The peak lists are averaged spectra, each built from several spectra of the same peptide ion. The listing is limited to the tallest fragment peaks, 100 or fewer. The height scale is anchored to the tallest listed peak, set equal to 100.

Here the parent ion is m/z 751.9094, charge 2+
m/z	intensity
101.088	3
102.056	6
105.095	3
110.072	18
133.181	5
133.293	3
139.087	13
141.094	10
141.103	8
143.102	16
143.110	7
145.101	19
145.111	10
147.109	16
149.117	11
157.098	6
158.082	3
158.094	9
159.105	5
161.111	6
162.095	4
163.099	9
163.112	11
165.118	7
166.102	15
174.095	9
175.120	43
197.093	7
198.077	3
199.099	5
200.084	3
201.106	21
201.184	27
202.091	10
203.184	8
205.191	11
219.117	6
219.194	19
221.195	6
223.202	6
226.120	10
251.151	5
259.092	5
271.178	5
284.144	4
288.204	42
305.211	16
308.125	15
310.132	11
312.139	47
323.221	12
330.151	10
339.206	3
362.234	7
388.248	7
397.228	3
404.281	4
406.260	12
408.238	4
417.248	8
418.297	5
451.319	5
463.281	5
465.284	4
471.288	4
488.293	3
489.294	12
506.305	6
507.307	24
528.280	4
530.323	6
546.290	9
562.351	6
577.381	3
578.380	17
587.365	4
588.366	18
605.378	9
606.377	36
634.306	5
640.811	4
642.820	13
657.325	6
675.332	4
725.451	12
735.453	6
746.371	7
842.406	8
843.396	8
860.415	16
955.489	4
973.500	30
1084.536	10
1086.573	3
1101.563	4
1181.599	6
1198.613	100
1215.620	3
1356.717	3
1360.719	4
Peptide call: [+304.2054]-PQINAEEEIR
Posterior probability: 99%
Mods: an iTRAQ 8-plex tag on the N-terminus; Chemical formula: C57[13C]7H107N18[15N]O22; Bonds covered: 9 of 9; Stretches of unproven order: none
Labelled peaks: {"175.12": "y1", "288.20": "y2", "417.25": "y3", "546.29": "y4", "675.33": "y5", "746.37": "y6", "860.42": "y7", "973.50": "y8", "1101.56": "y9", "530.32": "b2", "1086.57": "b7", "1215.62": "b8", "158.09": "y1-NH3", "271.18": "y2-NH3", "528.28": "y4-H2O", "657.33": "y5-H2O", "842.41": "y7-H2O", "843.40": "y7-NH3", "955.49": "y8-H2O", "1084.54": "y9-NH3", "102.06": "immonium E", "305.21": "whole tag"}

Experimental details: The sample derives from Escherichia coli. Ion dissociation was performed by HCD.